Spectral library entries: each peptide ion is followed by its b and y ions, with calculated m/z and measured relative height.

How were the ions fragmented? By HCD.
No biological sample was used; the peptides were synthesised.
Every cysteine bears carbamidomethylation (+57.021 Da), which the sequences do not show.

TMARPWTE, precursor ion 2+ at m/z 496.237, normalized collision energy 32
[
{148.060, 16} (y1),
{233.095, 11} (b2),
{249.108, 12} (y2),
{279.147, 1} (b5^2),
{304.133, 1} (b3),
{372.187, 1} (b6^2),
{422.710, 2} (b7^2),
{435.187, 1} (y3),
{445.713, 1} (y7^2),
{460.234, 10} (b4),
{532.240, 6} (y4),
{557.286, 1} (b5),
{688.341, 7} (y5),
{743.366, 16} (b6),
{759.378, 100} (y6),
{844.413, 9} (b7),
{890.419, 13} (y7)
]

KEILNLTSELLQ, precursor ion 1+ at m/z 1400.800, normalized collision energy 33
[
{147.076, 9} (y1),
{258.145, 11} (b2),
{260.160, 7} (y2),
{371.229, 26} (b3),
{373.245, 3} (y3),
{484.313, 35} (b4),
{598.356, 31} (b5),
{711.440, 72} (b6),
{812.488, 50} (b7),
{899.520, 24} (b8),
{1028.562, 83} (b9),
{1141.646, 100} (b10),
{1254.730, 65} (b11)
]

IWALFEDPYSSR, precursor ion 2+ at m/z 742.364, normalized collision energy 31
[
{175.119, 3} (y1),
{262.151, 2} (y2),
{300.171, 46} (b2),
{349.183, 2} (y3),
{371.208, 45} (b3),
{484.292, 3} (b4),
{500.722, 1} (y8^2),
{512.246, 1} (y4),
{609.299, 100} (y5),
{631.360, 1} (b5),
{685.822, 1} (y11^2),
{724.326, 15} (y6),
{853.369, 22} (y7),
{875.430, 1} (b7),
{1000.437, 50} (y8),
{1113.521, 31} (y9),
{1184.558, 67} (y10),
{1370.638, 3} (y11)
]

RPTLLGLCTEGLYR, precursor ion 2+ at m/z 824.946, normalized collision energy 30
[
{175.119, 78} (y1),
{254.161, 8} (b2),
{508.288, 100} (y4),
{581.377, 10} (b5),
{911.513, 10} (b8),
{1012.561, 14} (b9),
{1068.514, 26} (y9),
{1141.603, 49} (b10),
{1198.625, 26} (b11),
{1311.709, 29} (b12),
{1474.772, 26} (b13),
{1492.783, 52} (y13)
]

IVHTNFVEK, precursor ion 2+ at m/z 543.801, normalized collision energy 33
[
{147.113, 32} (y1),
{213.160, 10} (b2),
{276.155, 23} (y2),
{350.219, 21} (b3),
{375.224, 9} (y3),
{437.725, 100} (y7^2),
{451.266, 4} (b4),
{487.259, 16} (y8^2),
{522.292, 7} (y4),
{565.309, 8} (b5),
{636.335, 20} (y5),
{712.378, 23} (b6),
{737.383, 54} (y6),
{811.446, 6} (b7),
{874.442, 57} (y7),
{940.489, 3} (b8),
{973.510, 5} (y8)
]

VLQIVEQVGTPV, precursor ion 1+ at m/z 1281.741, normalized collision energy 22
[
{215.139, 1} (y2),
{341.218, 3} (b3),
{454.302, 6} (b4),
{472.277, 1} (y5),
{553.371, 14} (b5),
{600.335, 7} (y6),
{682.413, 11} (b6),
{729.378, 5} (y7),
{810.472, 35} (b7),
{828.446, 2} (y8),
{909.540, 94} (b8),
{941.530, 1} (y9),
{966.562, 24} (b9),
{1067.609, 100} (b10),
{1069.589, 1} (y10),
{1164.662, 1} (b11)
]

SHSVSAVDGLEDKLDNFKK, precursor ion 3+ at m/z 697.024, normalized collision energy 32
[
{147.113, 20} (y1),
{225.098, 100} (b2),
{275.208, 11} (y2),
{312.130, 20} (b3),
{392.185, 3} (b8^2),
{411.199, 6} (b4),
{420.696, 2} (b9^2),
{422.276, 4} (y3),
{446.766, 5} (y7^2),
{498.231, 5} (b5),
{504.280, 6} (y8^2),
{536.319, 12} (y4),
{569.268, 8} (b6),
{651.346, 9} (y5),
{653.854, 18} (y11^2),
{668.336, 19} (b7),
{711.367, 11} (y12^2),
{760.901, 4} (y13^2),
{764.430, 13} (y6),
{777.376, 4} (b15^2),
{783.363, 8} (b8),
{796.420, 9} (y14^2),
{834.397, 3} (b16^2),
{839.936, 26} (y15^2),
{889.470, 13} (y16^2),
{892.525, 6} (y7),
{907.931, 2} (b17^2),
{932.986, 45} (y17^2),
{953.469, 5} (b10),
{1007.552, 13} (y8),
{1082.511, 2} (b11),
{1136.595, 10} (y9),
{1197.538, 4} (b12),
{1249.679, 3} (y10),
{1306.700, 8} (y11),
{1421.727, 8} (y12),
{1520.796, 2} (y13)
]

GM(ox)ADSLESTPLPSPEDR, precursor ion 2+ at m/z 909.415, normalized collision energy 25
[
{175.119, 5} (y1),
{205.064, 9} (b2),
{276.101, 5} (b3),
{290.146, 4} (y2),
{391.128, 9} (b4),
{419.188, 1} (y3),
{455.735, 1} (y8^2),
{478.160, 6} (b5),
{516.241, 25} (y4),
{591.244, 11} (b6),
{603.273, 6} (y5),
{670.838, 1} (y12^2),
{700.326, 91} (y6),
{714.354, 1} (y13^2),
{720.287, 14} (b7),
{771.868, 1} (y14^2),
{807.319, 6} (b8),
{807.386, 1} (y15^2),
{813.410, 4} (y7),
{880.904, 1} (y16^2),
{908.367, 18} (b9),
{910.463, 100} (y8),
{1005.419, 1} (b10),
{1011.511, 18} (y9),
{1098.543, 29} (y10),
{1118.503, 13} (b11),
{1215.556, 1} (b12),
{1227.585, 20} (y11),
{1302.588, 4} (b13),
{1340.669, 6} (y12),
{1399.641, 1} (b14),
{1427.701, 6} (y13),
{1528.684, 1} (b15),
{1542.728, 3} (y14),
{1613.765, 3} (y15),
{1643.710, 1} (b16)
]